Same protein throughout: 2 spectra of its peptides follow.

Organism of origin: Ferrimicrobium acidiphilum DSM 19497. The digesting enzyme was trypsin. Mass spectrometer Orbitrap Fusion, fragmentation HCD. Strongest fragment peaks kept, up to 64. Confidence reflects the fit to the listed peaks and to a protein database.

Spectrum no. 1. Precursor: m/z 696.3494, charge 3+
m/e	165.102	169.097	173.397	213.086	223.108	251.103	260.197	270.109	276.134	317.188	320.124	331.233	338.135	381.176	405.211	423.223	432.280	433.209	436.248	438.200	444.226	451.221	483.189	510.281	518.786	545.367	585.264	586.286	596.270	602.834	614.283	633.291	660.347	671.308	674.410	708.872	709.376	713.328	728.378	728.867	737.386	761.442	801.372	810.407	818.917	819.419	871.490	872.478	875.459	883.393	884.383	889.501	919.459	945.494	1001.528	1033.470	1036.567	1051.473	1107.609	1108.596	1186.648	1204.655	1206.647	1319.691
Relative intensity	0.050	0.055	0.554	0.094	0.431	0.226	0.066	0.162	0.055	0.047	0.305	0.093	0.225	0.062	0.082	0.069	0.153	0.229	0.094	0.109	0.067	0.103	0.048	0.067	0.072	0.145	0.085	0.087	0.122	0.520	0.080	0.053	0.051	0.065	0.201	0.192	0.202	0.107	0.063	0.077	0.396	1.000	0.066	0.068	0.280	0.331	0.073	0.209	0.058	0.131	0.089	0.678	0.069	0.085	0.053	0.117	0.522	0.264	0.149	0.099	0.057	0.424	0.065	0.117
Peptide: SYSLYGPDPAFQSEITALK (0.99)
Peak assignments: internal-PA = 169.097 | internal-PD = 213.086 | a2 = 223.108 | b2 = 251.103 | y2 = 260.197 | internal-GPD = 270.109 | internal-FQ = 276.134 | b3-H2O = 320.124 | y3 = 331.233 | b3 = 338.135 | internal-PDPA = 381.176 | a4 = 423.223 | y4 = 432.280 | b4-H2O = 433.209 | y8-H2O²⁺ = 436.248 | internal-PAFQ = 444.226 | b4 = 451.221 | y9-NH3²⁺ = 510.281 | y9²⁺ = 518.786 | y5 = 545.367 | a5 = 586.286 | b5-H2O = 596.270 | y11²⁺ = 602.834 | b5 = 614.283 | y12²⁺ = 660.347 | b6 = 671.308 | y6 = 674.410 | y13²⁺ = 708.872 | y13²⁺ M+1 = 709.376 | y14-H2O²⁺ = 728.378 | y14-NH3²⁺ = 728.867 | y14²⁺ = 737.386 | y7 = 761.442 | y15-NH3²⁺ = 810.407 | y15²⁺ = 818.917 | y15²⁺ M+1 = 819.419 | y8-H2O = 871.490 | y8-NH3 = 872.478 | y16²⁺ = 875.459 | b8 = 883.393 | y8 = 889.501 | b10-H2O = 1033.470 | y9 = 1036.567 | b10 = 1051.473 | y10 = 1107.609 | y11-H2O = 1186.648 | y11 = 1204.655 | y12 = 1319.691

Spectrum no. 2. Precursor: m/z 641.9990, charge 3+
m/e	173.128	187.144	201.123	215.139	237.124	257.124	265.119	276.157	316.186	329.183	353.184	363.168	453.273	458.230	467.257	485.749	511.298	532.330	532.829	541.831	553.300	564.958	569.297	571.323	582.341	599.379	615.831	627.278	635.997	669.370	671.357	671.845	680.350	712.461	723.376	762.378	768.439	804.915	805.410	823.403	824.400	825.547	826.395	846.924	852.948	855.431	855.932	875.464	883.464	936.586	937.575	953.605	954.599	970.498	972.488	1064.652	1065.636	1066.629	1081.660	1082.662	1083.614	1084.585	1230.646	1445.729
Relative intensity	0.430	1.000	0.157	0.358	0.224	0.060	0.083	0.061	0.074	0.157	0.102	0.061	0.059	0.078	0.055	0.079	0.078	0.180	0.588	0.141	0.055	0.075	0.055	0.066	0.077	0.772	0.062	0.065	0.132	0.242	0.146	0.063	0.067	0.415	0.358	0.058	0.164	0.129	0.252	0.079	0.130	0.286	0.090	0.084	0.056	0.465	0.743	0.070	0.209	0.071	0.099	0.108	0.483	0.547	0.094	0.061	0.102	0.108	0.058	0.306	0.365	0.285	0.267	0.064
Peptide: TLTYSQFLSDVSAHNIK (0.99)
Peak assignments: a2 = 187.144 | b2 = 215.139 | b3 = 316.186 | internal-SQF = 363.168 | y9²⁺ = 485.749 | y4 = 511.298 | y5 = 582.341 | y11²⁺ = 615.831 | parent-H2O³⁺ = 635.997 | y6 = 669.370 | y12-NH3²⁺ = 671.357 | y13²⁺ = 723.376 | y7 = 768.439 | y14²⁺ = 804.915 | b7-H2O = 823.403 | b15-NH3²⁺ = 824.400 | y15-NH3²⁺ = 846.924 | y15²⁺ = 855.431 | y15²⁺ M+1 = 855.932 | y8 = 883.464 | y9 = 970.498 | y11 = 1230.646 | y13 = 1445.729

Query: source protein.
ATP-dependent zinc metalloprotease FtsH (ftsH1, A0A0D8FZ00).

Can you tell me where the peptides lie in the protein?
TLTYSQFLSDVSAHNIK (74-90), SYSLYGPDPAFQSEITALK (110-128).

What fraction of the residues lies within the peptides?
Residues covered: 36; residues in the protein: 679; coverage: 5%.